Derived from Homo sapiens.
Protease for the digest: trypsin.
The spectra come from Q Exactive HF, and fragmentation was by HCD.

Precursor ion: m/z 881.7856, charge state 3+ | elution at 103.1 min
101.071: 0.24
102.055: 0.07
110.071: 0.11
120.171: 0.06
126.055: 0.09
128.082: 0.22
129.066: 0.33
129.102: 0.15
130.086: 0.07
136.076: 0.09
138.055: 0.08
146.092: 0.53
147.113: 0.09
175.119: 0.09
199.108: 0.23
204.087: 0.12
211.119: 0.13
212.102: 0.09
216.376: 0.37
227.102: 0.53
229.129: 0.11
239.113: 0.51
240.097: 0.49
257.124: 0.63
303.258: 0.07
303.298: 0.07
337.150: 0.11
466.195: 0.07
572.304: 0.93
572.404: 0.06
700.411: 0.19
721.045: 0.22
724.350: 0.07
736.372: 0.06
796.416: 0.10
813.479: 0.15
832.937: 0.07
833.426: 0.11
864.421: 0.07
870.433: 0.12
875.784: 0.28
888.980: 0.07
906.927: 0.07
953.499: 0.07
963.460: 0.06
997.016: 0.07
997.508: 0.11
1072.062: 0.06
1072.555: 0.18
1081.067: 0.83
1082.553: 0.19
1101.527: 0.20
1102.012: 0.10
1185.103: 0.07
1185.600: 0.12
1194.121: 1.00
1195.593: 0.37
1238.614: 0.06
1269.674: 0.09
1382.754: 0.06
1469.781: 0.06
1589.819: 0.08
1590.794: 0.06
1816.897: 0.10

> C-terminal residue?
That is lysine (K).

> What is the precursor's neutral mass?
(m/z − 1.00728) × 3 = 2642.335 Da.

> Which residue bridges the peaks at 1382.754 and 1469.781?
The spacing comes out at 87.027. That corresponds to serine (S), residue mass 87.032.

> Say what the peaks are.
147.11: y1, 572.30: y5, 813.48: y7, 1269.67: y11, 1382.75: y12, 1469.78: y13, 888.98: y16²⁺, 953.50: y17²⁺, 997.02: y18²⁺, 1081.07: y20²⁺, 1194.12: y22²⁺, 257.12: b2, 129.10: y1-H2O, 130.09: y1-NH3, 1589.82: y14-NH3, 1072.06: y20-H2O²⁺, 1072.56: y20-NH3²⁺, 1185.10: y22-H2O²⁺, 1185.60: y22-NH3²⁺, 239.11: b2-H2O, 240.10: b2-NH3, 337.15: b3-NH3, 466.20: b4-NH3, 906.93: b17-H2O²⁺, 101.07: a1, 229.13: a2, 875.78: prec-H2O³⁺, 199.11: internal PE-CO, 227.10: internal PE, 102.06: imm E, 110.07: imm H

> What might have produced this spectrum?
{"QQPEPASELGHSLNENVLKPAQEK": "99%"}

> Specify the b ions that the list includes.
b2.

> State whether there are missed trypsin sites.
None.